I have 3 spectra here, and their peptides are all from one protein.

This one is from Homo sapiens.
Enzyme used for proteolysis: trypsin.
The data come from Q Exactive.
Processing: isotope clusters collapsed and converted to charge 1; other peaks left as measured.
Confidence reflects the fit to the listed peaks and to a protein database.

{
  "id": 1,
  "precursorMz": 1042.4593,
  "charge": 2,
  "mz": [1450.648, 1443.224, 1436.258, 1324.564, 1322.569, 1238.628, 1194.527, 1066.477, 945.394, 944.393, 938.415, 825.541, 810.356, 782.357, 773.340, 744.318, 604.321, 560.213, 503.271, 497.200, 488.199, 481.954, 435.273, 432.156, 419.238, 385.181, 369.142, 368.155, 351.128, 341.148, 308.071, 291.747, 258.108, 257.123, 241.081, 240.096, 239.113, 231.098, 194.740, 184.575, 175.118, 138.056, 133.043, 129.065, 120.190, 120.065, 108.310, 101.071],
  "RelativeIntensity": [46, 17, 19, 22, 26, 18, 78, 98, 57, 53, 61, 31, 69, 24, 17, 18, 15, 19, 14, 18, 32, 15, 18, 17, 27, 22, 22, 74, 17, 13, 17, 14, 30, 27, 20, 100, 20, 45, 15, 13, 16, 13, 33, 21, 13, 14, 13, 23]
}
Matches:
* AAC[+57.0215]EQLHQQQQQQQEET, secure, 99%
Fragment matches: 1066.477 = b9, 1194.527 = b10, 810.356 = b7, 938.415 = b8, 1450.648 = b12, 231.098 = y2-H2O, 133.043 = imm. C(cam), 488.199 = y4-H2O, 782.357 = a7, 101.071 = imm. Q, 385.181 = QQQ internal, 560.213 = b5, 744.318 = y6-H2O, 432.156 = b4, 120.065 = y1

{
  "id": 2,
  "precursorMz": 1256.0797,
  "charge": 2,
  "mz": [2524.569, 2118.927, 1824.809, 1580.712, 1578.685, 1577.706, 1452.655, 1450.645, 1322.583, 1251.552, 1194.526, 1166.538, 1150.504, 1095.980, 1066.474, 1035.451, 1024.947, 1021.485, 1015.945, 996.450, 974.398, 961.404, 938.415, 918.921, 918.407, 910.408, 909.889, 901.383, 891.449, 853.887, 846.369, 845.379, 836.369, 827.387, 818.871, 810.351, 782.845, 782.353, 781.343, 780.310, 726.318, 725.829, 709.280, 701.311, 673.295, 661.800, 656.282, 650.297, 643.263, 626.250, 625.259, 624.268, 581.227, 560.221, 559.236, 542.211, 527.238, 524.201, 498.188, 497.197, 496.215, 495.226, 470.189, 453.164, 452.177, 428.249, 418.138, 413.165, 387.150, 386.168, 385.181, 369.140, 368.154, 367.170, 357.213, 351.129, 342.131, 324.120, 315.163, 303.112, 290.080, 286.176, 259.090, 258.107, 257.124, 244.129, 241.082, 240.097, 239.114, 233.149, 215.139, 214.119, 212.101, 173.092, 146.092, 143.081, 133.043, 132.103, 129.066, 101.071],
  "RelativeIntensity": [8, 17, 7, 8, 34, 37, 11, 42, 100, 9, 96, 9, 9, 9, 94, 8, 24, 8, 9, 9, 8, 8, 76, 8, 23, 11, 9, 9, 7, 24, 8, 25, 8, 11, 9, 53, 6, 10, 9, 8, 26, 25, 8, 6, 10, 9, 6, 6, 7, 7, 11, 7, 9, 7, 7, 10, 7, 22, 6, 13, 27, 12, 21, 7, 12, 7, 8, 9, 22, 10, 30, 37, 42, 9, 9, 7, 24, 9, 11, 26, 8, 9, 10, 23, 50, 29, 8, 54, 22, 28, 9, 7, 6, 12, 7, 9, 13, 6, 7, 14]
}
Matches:
* AAC[+57.0215]EQLHQQQQQQQEETAAATL, secure, 99%
Fragment matches: 1322.583 = b11, 1194.526 = b10, 1066.474 = b9, 938.415 = b8, 240.097 = EQ-H2O internal, 810.351 = b7, 257.124 = QQ internal, 1450.645 = b12, 368.154 = QQE-H2O internal, 369.140 = QEE-H2O internal, 1578.685 = b13, 385.181 = QQQ internal, 244.129 = TAA internal, 233.149 = y2, 303.112 = b3, 845.379 = b14-NH3++, 725.829 = b12++, 853.887 = b14++, 1024.947 = b17-NH3++, 918.407 = b15++, 258.107 = EQ internal, 387.150 = QEE internal, 2118.927 = b18-H2O, 101.071 = imm. Q, 133.043 = imm. C(cam), 173.092 = TA internal, 259.090 = EE internal, 673.295 = b6, 386.168 = QQE internal, 1095.980 = b19-NH3++, 357.213 = y4-H2O, 781.343 = b13-NH3++, 215.139 = y2-H2O, 143.081 = b2, 286.176 = y3-H2O, 1166.538 = a10, 909.889 = b15-NH3++, 661.800 = b11++, 241.082 = EE-H2O internal, 418.138 = C[+57.0215]EQ internal, 290.080 = C[+57.0215]E internal, 560.221 = b5, 428.249 = y5-H2O, 214.119 = AAA internal, 132.103 = y1

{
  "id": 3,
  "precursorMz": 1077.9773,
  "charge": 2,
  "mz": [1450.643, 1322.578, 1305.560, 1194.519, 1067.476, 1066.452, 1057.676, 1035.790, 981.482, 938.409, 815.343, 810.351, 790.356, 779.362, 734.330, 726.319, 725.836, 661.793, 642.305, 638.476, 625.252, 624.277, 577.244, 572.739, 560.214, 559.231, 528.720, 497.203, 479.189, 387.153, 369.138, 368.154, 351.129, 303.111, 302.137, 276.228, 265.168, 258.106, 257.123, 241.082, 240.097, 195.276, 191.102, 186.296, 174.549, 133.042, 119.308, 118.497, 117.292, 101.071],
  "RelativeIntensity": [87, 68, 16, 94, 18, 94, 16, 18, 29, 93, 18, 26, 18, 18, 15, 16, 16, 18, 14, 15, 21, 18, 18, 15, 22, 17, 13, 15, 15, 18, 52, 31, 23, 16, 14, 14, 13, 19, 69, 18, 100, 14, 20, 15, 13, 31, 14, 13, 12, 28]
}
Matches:
* AAC[+57.0215]EQLHQQQQQQQEETA, secure, 99%
Fragment matches: 240.097 = EQ-H2O internal, 1194.519 = b10, 1066.452 = b9, 938.409 = b8, 1450.643 = b12, 257.123 = QQ internal, 1322.578 = b11, 133.042 = imm. C(cam), 101.071 = imm. Q, 810.351 = b7, 560.214 = b5, 191.102 = y2, 258.106 = EQ internal, 661.793 = b11++, 815.343 = y7-H2O, 577.244 = y5, 559.231 = y5-H2O, 725.836 = b12++, 1305.560 = b11-NH3, 303.111 = b3, 302.137 = y3-H2O

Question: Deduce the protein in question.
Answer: Transcriptional activator protein Pur-alpha (PURA, Q00577).

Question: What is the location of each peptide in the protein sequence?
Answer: AACEQLHQQQQQQQEET (290-306), AACEQLHQQQQQQQEETA (290-307), AACEQLHQQQQQQQEETAAATL (290-311).

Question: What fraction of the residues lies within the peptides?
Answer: The peptides cover 22 of the 322 residues, i.e. 7%.